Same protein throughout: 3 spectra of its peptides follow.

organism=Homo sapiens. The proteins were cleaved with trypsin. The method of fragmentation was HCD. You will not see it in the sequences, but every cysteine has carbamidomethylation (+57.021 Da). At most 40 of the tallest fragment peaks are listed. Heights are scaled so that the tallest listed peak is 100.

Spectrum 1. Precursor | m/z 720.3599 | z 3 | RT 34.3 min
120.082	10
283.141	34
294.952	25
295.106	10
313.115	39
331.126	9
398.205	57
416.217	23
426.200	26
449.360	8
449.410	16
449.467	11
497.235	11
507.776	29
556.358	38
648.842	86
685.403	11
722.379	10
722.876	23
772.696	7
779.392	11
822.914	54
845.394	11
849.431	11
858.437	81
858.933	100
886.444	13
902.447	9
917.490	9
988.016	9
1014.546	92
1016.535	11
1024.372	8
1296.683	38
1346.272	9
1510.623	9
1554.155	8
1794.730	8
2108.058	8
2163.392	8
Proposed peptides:
- EGSGIASNFPGQPTMEPVGRK 99%
Fragment ions:
m/z 556.358: y5
m/z 685.403: y6
m/z 917.490: y8
m/z 1014.546: y9
m/z 507.776: y9^2+
m/z 1296.683: y12
m/z 648.842: y12^2+
m/z 722.379: y13^2+
m/z 779.392: y14^2+
m/z 822.914: y15^2+
m/z 858.437: y16^2+
m/z 331.126: b4
m/z 849.431: y16-18^2+
m/z 313.115: b4-18
m/z 426.200: b5-18
m/z 497.235: b6-18
m/z 283.141: int PGQ
m/z 120.082: F immonium
m/z 858.933: y16^2+ isotope

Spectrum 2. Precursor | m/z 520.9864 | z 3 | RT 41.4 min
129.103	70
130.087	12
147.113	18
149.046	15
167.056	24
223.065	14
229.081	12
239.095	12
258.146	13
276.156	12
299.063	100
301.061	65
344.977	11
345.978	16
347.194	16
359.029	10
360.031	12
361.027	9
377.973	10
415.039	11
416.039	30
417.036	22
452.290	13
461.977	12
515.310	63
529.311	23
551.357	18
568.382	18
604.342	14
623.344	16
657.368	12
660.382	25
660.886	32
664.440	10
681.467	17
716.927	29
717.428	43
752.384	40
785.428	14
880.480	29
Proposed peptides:
- KLLNVLKEYIAEK 99%
Fragment ions:
m/z 147.113: y1
m/z 276.156: y2
m/z 347.194: y3
m/z 623.344: y5
m/z 752.384: y6
m/z 880.480: y7
m/z 660.382: y11^2+
m/z 716.927: y12^2+
m/z 568.382: b5
m/z 681.467: b6
m/z 129.103: y1-18
m/z 130.087: y1-17
m/z 258.146: y2-18
m/z 452.290: b4-17
m/z 551.357: b5-17
m/z 664.440: b6-17
m/z 515.310: precursor-17^3+
m/z 660.886: y11^2+ isotope
m/z 717.428: y12^2+ isotope

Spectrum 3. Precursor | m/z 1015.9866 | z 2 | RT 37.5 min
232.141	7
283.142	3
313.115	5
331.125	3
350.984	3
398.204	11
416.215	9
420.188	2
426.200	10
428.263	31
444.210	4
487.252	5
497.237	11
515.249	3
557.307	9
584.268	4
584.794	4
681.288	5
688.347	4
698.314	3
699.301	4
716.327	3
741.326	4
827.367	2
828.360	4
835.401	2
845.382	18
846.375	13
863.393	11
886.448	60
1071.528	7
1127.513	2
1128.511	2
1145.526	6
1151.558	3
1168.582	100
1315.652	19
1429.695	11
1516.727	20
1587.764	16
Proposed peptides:
- EGSGIASNFPGQPTMEPVGR 99%
Fragment ions:
m/z 232.141: y2
m/z 428.263: y4
m/z 557.307: y5
m/z 688.347: y6
m/z 886.448: y8
m/z 1071.528: y10
m/z 1168.582: y11
m/z 584.794: y11^2+
m/z 1315.652: y12
m/z 1429.695: y13
m/z 1516.727: y14
m/z 1587.764: y15
m/z 331.125: b4
m/z 444.210: b5
m/z 515.249: b6
m/z 716.327: b8
m/z 863.393: b9
m/z 1145.526: b12
m/z 1151.558: y11-17
m/z 313.115: b4-18
m/z 426.200: b5-18
m/z 497.237: b6-18
m/z 584.268: b7-18
m/z 698.314: b8-18
m/z 699.301: b8-17
m/z 845.382: b9-18
m/z 1127.513: b12-18
m/z 416.215: a5
m/z 487.252: a6
m/z 835.401: a9
m/z 283.142: int PGQ
m/z 420.188: int ASNF
m/z 1128.511: b12-18 isotope

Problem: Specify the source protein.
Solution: Protein FAM9A (FAM9A, Q8IZU1).

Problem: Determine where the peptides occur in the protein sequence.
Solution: EGSGIASNFPGQPTMEPVGR (30-49), EGSGIASNFPGQPTMEPVGRK (30-50), KLLNVLKEYIAEK (173-185).

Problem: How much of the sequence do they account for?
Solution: 34 of 332 residues, which is 10%.